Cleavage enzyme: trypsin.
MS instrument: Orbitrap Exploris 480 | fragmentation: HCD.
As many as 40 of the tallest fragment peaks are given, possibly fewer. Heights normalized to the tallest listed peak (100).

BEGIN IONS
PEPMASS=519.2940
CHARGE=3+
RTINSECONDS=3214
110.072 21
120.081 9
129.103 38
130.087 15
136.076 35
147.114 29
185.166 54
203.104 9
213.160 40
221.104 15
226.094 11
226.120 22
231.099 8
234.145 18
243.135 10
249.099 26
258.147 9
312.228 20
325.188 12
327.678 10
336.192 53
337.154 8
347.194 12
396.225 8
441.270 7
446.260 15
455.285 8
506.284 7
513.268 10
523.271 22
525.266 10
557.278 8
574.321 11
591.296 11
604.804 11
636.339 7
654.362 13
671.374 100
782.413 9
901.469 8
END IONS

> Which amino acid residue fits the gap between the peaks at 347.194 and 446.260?
Observed difference: 99.066. Matching residue: valine (V). Residue mass: 99.068.

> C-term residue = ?
Lysine, i.e. K.

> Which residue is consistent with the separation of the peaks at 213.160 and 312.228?
A residue mass of 99.068, that of valine (V), matches the observed gap of 99.068.

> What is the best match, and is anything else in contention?
IVVLETTEPQVAEK, probability 0.99

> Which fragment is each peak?
147.114: y(1), 347.194: y(3), 446.260: y(4), 574.321: y(5), 671.374: y(6), 336.192: y(6)(2+), 901.469: y(8), 213.160: b(2), 312.228: b(3), 129.103: y(1)-H2O, 130.087: y(1)-NH3, 258.147: y(2)-H2O, 327.678: y(6)-NH3(2+), 782.413: y(7)-H2O, 557.278: y(10)-H2O(2+), 185.166: a(2), 203.104: internal-TT, 226.120: internal-PQ, 231.099: internal-ET, 243.135: internal-LE, 325.188: internal-PQV, 396.225: internal-PQVA, 441.270: internal-VVLE, 525.266: internal-PQVAE

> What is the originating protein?
Titin (TTN, A0ABM5EUM0, Pogona vitticeps), residues 11789 to 11802.

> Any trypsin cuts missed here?
It has none.

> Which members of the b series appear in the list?
b2 and b3.